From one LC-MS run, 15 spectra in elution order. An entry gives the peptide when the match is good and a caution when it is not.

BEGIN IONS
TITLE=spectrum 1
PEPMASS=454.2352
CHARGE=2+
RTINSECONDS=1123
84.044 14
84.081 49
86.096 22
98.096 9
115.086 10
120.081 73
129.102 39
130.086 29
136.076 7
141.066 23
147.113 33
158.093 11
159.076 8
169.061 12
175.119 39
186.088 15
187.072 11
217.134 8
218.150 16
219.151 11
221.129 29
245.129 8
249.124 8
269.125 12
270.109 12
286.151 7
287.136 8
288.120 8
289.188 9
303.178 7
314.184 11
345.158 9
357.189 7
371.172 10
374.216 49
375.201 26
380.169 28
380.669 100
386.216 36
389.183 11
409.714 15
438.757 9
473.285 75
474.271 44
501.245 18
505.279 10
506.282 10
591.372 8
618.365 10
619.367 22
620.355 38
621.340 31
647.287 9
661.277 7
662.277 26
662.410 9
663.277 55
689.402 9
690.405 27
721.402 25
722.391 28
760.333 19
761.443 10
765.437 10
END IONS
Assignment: unknown

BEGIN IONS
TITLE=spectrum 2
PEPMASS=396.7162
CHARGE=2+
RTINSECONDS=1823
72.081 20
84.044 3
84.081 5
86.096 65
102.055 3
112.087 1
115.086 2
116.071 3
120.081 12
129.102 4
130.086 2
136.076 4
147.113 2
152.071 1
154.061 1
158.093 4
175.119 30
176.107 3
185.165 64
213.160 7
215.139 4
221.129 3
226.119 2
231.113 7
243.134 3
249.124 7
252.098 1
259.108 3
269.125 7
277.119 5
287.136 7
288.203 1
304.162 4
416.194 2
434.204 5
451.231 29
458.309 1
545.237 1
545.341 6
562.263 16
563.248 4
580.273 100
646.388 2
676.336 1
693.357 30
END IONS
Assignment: unknown

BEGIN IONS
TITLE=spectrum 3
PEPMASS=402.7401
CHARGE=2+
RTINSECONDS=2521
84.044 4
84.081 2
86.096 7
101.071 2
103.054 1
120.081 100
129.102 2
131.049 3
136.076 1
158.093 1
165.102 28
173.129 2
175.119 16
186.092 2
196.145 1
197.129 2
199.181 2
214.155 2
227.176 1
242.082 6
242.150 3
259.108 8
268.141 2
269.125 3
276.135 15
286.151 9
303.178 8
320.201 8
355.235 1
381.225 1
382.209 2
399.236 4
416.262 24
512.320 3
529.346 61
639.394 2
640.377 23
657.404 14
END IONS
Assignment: M(ox)KLLGAR - medium
Peak assignments:
- 84.081: K-17 immonium
- 86.096: L/I immonium
- 158.093: y1-17
- 175.119: y1
- 199.181: internal-LL-28
- 227.176: internal-LL
- 242.150: internal-LGA
- 259.108: b2-17
- 276.135: b2
- 286.151: y3-17
- 303.178: y3
- 355.235: internal-LLGA
- 399.236: y4-17
- 416.262: y4
- 512.320: y5-17
- 529.346: y5

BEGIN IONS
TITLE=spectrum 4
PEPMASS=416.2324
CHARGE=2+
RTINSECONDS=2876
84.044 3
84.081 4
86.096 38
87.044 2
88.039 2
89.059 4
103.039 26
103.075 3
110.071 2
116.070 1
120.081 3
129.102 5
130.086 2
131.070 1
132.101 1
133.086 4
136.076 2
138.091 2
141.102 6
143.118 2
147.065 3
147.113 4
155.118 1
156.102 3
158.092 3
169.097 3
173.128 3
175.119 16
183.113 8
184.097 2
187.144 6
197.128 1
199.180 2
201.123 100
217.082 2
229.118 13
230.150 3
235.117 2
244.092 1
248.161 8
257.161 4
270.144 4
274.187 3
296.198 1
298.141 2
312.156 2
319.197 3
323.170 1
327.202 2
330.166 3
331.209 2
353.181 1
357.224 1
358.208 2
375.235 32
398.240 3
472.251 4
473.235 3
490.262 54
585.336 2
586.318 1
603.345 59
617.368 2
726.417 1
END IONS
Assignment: DLIDTVR - fairly high
Peak assignments:
- 86.096: L/I immonium
- 88.039: a1
- 158.092: y1-17
- 175.119: y1
- 201.123: a2
- 217.082: internal-DT
- 229.118: b2
- 257.161: y2-17
- 274.187: y2
- 312.156: internal-IDT-18
- 330.166: internal-IDT
- 357.224: y3-18
- 358.208: y3-17
- 375.235: y3
- 472.251: y4-18
- 473.235: y4-17
- 490.262: y4
- 585.336: y5-18
- 586.318: y5-17
- 603.345: y5

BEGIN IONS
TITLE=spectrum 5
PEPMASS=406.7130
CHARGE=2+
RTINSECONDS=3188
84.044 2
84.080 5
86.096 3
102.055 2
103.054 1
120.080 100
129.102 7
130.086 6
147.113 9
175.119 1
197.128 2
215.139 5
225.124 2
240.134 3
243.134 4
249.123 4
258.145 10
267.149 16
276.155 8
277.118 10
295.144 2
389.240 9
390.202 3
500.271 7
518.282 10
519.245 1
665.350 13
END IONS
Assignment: unknown

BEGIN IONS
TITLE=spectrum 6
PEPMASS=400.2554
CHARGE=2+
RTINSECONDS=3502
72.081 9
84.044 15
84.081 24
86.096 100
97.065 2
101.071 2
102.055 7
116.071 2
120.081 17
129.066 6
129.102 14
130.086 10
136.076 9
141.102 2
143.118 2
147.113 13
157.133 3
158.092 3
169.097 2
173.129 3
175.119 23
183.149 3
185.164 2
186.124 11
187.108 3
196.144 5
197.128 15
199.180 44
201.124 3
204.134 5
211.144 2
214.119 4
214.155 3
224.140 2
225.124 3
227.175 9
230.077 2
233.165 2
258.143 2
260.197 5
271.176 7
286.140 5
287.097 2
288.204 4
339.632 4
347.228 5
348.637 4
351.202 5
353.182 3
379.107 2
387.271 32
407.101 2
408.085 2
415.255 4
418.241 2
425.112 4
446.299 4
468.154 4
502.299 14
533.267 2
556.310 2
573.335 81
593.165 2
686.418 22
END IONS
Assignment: LLADVLR - fairly high
Peak assignments:
- 72.081: V immonium
- 86.096: L/I immonium
- 158.092: y1-17
- 175.119: y1
- 199.180: a2
- 227.175: b2
- 271.176: y2-17
- 286.140: internal-ADV
- 288.204: y2
- 387.271: y3
- 502.299: y4
- 556.310: y5-17
- 573.335: y5
- 686.418: y6

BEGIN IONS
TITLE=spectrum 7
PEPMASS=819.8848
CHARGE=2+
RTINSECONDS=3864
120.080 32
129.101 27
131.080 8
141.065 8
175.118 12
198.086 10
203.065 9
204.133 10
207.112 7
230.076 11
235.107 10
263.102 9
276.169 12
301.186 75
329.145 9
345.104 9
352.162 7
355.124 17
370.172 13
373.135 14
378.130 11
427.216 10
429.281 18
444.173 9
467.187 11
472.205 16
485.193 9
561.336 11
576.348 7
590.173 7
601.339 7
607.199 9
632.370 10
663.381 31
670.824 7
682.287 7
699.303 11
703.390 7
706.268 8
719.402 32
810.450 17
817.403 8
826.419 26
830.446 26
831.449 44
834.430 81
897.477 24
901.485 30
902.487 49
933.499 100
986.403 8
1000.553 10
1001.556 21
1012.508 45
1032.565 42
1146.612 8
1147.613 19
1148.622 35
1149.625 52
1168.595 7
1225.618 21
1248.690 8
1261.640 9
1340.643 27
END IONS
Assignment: unassigned
Some peaks fit a peptide that may have been co-isolated: FDDNNVVDSASTVVR, 2+, precursor 819.39. Ions: y1 175.118, b2 263.102, b3 378.130, y5 561.336, y6 632.370, y7 719.402, y8 834.430, y9 933.499, y10 1032.565, y11 1146.612

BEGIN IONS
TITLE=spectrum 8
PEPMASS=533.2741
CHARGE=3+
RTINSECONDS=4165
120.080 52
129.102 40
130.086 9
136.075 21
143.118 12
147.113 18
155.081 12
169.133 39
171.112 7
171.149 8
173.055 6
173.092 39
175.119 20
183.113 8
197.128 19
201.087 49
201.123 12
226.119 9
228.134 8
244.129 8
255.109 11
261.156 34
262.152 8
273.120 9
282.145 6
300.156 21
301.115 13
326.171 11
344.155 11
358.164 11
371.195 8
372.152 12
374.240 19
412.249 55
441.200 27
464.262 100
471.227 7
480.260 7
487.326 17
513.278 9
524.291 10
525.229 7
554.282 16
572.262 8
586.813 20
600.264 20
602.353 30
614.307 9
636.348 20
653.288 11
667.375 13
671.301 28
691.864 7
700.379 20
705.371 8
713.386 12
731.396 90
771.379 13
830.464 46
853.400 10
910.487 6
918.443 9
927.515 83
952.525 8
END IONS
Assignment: unknown

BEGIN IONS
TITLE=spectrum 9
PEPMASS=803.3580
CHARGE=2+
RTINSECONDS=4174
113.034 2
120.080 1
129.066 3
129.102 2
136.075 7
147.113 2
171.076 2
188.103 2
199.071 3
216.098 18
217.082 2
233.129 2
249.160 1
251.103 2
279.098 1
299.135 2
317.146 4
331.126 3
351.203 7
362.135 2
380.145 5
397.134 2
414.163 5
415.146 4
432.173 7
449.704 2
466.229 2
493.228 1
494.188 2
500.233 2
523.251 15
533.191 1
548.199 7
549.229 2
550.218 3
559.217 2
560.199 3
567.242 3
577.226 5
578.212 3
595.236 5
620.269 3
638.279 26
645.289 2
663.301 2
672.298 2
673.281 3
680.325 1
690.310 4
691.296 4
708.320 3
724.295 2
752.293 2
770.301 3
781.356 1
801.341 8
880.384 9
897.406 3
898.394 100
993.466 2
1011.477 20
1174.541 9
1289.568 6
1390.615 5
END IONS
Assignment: no confident match

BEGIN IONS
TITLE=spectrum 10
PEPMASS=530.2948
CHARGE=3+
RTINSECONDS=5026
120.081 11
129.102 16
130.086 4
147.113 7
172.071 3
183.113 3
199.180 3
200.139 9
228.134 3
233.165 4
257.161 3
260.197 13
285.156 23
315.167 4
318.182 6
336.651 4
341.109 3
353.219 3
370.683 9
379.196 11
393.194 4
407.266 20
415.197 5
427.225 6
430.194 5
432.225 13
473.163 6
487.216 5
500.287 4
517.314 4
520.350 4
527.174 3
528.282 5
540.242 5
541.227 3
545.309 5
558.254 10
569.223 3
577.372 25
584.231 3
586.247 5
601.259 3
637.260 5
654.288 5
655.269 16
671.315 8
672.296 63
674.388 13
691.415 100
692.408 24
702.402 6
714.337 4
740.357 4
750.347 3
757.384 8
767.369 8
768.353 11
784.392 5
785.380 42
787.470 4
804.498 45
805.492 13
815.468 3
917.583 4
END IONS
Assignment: unknown

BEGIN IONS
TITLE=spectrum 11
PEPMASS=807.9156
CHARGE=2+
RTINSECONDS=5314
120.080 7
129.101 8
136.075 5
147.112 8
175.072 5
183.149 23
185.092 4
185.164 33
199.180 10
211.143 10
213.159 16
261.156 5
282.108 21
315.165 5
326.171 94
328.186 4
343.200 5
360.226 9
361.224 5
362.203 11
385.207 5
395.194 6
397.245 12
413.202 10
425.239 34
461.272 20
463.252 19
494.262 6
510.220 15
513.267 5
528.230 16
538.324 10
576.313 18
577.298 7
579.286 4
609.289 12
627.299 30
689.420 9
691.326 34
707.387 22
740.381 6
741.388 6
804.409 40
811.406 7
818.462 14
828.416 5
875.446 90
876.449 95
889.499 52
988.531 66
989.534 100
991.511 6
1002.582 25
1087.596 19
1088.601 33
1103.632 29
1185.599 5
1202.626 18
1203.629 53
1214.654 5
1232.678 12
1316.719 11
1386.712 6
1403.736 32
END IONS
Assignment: no confident match

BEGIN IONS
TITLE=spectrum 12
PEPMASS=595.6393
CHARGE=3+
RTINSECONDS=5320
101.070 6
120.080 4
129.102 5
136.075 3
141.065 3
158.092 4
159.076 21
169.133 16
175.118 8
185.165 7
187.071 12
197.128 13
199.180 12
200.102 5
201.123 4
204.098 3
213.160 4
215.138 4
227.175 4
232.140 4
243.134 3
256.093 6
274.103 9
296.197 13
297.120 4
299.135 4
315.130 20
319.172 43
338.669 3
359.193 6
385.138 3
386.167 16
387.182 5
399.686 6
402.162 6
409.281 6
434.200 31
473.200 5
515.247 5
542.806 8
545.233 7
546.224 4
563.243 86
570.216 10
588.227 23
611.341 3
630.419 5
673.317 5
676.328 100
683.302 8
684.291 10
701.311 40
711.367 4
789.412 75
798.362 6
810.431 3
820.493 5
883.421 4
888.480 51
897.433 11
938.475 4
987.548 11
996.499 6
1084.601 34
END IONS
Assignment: unknown

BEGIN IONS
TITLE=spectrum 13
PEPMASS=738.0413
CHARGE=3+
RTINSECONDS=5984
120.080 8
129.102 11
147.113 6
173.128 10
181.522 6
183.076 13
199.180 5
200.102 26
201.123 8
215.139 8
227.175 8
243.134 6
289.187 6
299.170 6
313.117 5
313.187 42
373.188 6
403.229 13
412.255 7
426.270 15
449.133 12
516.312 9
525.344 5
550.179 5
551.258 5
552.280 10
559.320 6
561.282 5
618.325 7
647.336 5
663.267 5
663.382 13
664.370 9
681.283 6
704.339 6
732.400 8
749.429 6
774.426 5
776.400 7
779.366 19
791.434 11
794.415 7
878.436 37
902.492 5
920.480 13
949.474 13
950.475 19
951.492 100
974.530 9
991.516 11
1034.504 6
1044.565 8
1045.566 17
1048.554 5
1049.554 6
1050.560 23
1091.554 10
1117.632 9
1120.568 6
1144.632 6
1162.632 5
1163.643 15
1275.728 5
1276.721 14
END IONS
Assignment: none found
Some peaks fit a peptide that may have been co-isolated: LGEHNIDVLEGNEQFINAAK, 3+, precursor 737.71. Ions: y1 147.113, y3 289.187, y4 403.229, y5 516.312, b5 551.258, y6 663.382, b7 779.366, b8 878.436, y8 920.480, b9 991.516, y10 1091.554, b10 1120.568

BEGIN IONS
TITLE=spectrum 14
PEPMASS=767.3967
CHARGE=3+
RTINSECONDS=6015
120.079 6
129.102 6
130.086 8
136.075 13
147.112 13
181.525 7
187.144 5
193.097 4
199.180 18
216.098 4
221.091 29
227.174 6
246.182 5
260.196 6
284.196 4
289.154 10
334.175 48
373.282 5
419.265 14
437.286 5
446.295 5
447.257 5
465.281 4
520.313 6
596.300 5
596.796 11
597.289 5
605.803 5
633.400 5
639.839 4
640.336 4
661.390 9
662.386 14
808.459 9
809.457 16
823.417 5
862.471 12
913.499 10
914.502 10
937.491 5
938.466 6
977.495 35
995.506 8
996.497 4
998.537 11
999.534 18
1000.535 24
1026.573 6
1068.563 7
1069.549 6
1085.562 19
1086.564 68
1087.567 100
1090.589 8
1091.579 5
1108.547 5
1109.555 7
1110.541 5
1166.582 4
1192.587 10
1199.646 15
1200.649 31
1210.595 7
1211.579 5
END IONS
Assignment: unassigned
Some peaks fit a peptide that may have been co-isolated: IITHPNFNGNTLDNDIM(ox)LIK, 3+, precursor 767.06. Ions: y1 147.112, b2 227.174, y2 260.196, y3 373.282, b4 465.281, y4 520.313, y5 633.400, y7 862.471, b8 937.491, y8 977.495, b10 1108.547

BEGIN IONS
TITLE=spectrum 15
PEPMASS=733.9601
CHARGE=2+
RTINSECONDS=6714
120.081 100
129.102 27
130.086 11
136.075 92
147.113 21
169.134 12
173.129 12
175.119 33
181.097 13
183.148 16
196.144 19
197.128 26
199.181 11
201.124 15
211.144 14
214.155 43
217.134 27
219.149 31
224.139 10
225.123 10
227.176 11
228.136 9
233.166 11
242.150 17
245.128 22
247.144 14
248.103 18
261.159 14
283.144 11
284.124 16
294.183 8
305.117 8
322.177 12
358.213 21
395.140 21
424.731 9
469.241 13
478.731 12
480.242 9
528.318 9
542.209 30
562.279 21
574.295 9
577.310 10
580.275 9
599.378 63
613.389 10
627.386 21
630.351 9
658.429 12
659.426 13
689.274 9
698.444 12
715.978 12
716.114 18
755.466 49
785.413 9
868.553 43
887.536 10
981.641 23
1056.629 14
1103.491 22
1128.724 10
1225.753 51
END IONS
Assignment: no peptide assigned

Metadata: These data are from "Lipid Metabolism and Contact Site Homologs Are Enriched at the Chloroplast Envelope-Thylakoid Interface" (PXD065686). The specimen is from Lathyrus oleraceus. Sample conditions: material: chloroplast membrane fraction; extract: sucrose gradient membrane fraction, in-gel tryptic digest. Peptides were produced with trypsin as the protease. Data were collected on Orbitrap Eclipse.